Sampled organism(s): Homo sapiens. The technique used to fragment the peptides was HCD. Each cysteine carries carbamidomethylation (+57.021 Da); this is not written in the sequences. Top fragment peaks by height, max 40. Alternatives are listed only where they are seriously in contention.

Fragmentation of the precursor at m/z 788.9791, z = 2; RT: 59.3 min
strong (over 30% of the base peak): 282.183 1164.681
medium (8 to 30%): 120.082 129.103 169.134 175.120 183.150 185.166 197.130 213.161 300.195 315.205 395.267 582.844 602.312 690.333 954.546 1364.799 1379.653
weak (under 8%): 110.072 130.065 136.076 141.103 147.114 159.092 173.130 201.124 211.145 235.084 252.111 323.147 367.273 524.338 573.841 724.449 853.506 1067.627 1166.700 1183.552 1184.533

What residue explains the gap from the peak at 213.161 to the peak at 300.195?
It works out to 87.034, which fits serine (S) (residue mass 87.032).

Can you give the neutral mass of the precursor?
Neutral mass = 2 × (m/z − 1.00728) = 1575.944 Da.

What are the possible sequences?
VISIPLTETVVLHR (0.99)

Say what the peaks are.
110.072 immonium H; 173.130 internal-IS-CO; 175.120 y1; 183.150 internal-IP-CO; 185.166 a2; 201.124 internal-IS; 211.145 internal-IP; 213.161 b2; 282.183 b3-H2O; 300.195 b3; 395.267 b4-H2O; 524.338 y4; 573.841 y10-H2O^2; 582.844 y10^2; 724.449 y6; 853.506 b8; 1067.627 y9; 1164.681 y10; 1364.799 y12

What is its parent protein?
C-Jun-amino-terminal kinase-interacting protein 3 (MAPK8IP3, Q9UPT6), residues 1166 to 1179.

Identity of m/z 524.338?
m/z 524.338 = y4; the last 4 residues (VLHR), charge 1+.